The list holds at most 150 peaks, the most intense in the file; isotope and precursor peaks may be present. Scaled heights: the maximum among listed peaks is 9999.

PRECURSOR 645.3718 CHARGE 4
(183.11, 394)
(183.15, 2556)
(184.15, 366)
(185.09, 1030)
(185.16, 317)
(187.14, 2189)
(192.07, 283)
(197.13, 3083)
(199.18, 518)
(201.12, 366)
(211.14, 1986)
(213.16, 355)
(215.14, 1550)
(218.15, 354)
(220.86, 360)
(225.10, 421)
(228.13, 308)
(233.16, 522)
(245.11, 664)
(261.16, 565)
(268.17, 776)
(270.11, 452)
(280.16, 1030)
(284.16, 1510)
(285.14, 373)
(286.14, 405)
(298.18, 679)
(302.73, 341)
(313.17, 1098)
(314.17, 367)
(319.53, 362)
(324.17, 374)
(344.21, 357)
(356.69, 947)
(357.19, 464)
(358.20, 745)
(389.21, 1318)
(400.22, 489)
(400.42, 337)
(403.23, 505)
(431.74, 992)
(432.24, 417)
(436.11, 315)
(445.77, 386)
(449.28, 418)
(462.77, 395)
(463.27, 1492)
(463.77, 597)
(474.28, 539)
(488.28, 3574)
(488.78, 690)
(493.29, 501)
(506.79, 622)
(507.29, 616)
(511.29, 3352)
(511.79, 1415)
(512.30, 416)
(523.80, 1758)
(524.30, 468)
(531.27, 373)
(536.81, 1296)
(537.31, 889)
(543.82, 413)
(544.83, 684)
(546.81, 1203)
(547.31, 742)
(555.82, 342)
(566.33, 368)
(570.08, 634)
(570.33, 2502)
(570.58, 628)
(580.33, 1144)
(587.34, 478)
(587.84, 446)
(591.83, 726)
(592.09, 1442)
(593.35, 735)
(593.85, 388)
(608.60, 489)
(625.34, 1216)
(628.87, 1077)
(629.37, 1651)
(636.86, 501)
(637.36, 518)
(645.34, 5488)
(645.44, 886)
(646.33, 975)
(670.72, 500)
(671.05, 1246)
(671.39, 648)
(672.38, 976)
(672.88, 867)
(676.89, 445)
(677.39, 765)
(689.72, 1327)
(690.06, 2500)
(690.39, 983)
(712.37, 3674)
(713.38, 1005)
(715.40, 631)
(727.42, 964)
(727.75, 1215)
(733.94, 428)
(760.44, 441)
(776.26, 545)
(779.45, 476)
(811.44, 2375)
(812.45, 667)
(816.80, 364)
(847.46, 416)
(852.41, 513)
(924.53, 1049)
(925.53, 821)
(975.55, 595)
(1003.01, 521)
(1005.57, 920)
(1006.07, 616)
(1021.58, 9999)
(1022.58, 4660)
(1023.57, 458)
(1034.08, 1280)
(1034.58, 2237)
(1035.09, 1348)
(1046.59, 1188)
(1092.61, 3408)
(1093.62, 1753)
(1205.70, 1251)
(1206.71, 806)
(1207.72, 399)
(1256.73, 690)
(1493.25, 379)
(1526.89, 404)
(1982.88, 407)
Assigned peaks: 183.15 -> internal-PL-CO; 184.15 -> internal-PL-CO iso1; 185.09 -> internal-SP; 185.16 -> internal-LV-CO; 187.14 -> a2; 197.13 -> b2-H2O; 211.14 -> internal-PL; 213.16 -> internal-LV; 215.14 -> b2; 225.10 -> internal-SH; 233.16 -> internal-FL-CO; 261.16 -> internal-FL; 268.17 -> internal-PLG; 280.16 -> internal-SPL-H2O; 284.16 -> b3-H2O; 285.14 -> internal-HF; 286.14 -> internal-TSP; 298.18 -> internal-SPL; 313.17 -> y5++; 324.17 -> internal-VSH; 356.69 -> y6++; 357.19 -> y6++ iso1; 389.21 -> y3; 462.77 -> y8++; 488.28 -> y4; 511.29 -> y9++; 511.79 -> y9++ iso1; 512.30 -> y9++ iso2; 536.81 -> b11-NH3++; 537.31 -> b11-NH3++ iso1; 546.81 -> y10++; 547.31 -> y10++ iso1; 570.08 -> y21++++; 625.34 -> y5; 670.72 -> y18+++; 676.89 -> y12++; 689.72 -> y19+++; 690.06 -> y19+++ iso1; 690.39 -> y19+++ iso2; 712.37 -> y6; 713.38 -> y6 iso1; 727.42 -> y20+++; 727.75 -> y20+++ iso1; 779.45 -> b15++; 811.44 -> y7; 812.45 -> y7 iso1; 924.53 -> y8; 925.53 -> y8 iso1; 1005.57 -> y18++; 1006.07 -> y18++ iso1; 1021.58 -> y9; 1022.58 -> y9 iso1; 1034.08 -> y19++; 1034.58 -> y19++ iso1; 1035.09 -> y19++ iso2; 1092.61 -> y10; 1093.62 -> y10 iso1; 1205.70 -> y11; 1206.71 -> y11 iso1; 1207.72 -> y11 iso2
Assignment: LTSPLGPGRPLHFLAPLVSHVVDR (99%)
Calculated mass: 2577.4544 Da
Precursor error: +1.4 ppm
Bonds covered: 15 of 23
Protein's organism: Chlorobaculum tepidum
Order not fixed by the main ion series: L1-T2, P7-H12, V22-R24

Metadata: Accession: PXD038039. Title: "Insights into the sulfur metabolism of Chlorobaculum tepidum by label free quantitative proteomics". Material from Chlorobaculum tepidum TLS was analysed. The sample: material: whole cell lysate; time: 20 hours post incubation. The digest was prepared with trypsin. Ion dissociation was performed by HCD.